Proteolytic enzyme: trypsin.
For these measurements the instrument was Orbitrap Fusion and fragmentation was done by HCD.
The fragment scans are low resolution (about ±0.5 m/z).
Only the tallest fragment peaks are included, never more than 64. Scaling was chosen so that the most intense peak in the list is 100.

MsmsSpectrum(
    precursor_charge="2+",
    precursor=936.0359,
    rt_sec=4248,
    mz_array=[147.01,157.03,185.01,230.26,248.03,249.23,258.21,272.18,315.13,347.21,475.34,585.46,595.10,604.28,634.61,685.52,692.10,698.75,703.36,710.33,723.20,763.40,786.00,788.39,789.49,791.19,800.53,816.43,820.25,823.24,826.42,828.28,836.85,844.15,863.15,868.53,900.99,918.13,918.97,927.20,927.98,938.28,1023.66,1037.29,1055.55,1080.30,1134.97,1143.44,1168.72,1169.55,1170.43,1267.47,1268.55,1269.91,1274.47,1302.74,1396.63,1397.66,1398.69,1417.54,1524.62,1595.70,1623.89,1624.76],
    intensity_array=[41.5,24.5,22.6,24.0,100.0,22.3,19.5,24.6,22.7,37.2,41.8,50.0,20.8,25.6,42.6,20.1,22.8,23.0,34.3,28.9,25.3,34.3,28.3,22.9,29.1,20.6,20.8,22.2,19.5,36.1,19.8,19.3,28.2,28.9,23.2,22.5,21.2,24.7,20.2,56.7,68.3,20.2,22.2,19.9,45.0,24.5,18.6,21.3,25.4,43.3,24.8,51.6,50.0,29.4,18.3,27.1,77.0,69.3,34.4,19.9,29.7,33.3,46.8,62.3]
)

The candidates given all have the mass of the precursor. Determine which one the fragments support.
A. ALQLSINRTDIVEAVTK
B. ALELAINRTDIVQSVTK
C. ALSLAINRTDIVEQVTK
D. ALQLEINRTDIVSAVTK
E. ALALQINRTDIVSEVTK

C = ALSLAINRTDIVEQVTK. Match counts for b and y ions: 11 for A, 11 for B, 24 for C, 15 for D and 11 for E.

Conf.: 99%
Assignments: 147.01 y1; 157.03 a2; 185.01 b2; 248.03 y2; 272.18 b3; 347.21 y3; 475.34 y4; 595.10 y10(2+); 604.28 y5; 634.61 b12(2+); 703.36 y6; 800.53 y14(2+); 816.43 y7; 844.15 y15(2+); 863.15 b16(2+); 927.20 prec-18(2+); 927.98 prec-17(2+); 1055.55 b10; 1168.72 b11; 1267.47 b12; 1268.55 b12 13C; 1302.74 y11; 1396.63 b13; 1397.66 b13 13C; 1524.62 b14; 1623.89 b15